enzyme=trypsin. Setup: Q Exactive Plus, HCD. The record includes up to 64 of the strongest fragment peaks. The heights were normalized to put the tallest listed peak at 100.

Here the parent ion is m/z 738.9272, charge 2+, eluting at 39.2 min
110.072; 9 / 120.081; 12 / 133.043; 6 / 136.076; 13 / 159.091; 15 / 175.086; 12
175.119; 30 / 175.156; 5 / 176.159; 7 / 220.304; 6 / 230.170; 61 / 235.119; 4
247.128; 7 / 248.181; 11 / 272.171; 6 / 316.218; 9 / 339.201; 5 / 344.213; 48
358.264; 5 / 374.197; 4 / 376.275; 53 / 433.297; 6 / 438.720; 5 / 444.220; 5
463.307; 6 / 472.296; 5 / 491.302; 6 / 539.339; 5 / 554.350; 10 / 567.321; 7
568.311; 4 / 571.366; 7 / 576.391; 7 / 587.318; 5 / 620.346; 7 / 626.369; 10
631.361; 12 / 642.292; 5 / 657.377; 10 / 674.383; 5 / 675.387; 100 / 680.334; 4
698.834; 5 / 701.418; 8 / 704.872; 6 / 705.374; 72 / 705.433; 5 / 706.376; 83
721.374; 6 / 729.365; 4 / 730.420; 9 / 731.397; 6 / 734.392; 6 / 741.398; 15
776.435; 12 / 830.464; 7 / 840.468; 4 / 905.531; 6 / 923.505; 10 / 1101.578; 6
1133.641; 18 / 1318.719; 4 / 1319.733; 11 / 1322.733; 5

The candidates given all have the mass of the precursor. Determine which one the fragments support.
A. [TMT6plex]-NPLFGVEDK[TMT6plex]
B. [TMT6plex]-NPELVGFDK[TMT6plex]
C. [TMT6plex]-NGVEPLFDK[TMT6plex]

A; [TMT6plex]-NPLFGVEDK[TMT6plex]. Per candidate, the matched b and y ions number 11 for A, 6 for B and 6 for C.

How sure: 0.99
Interpreted peaks: immonium F (120.081); intact tag (230.170); a1 (316.218); b1 (344.213); y1-H2O (358.264); y1 (376.275); y2 (491.302); b3 (554.350); y8(2+) (567.321); y3 (620.346); b4 (701.418); parent-NH3(2+) (730.420); y5 (776.435); y6 (923.505); b8 (1101.578); y8 (1133.641)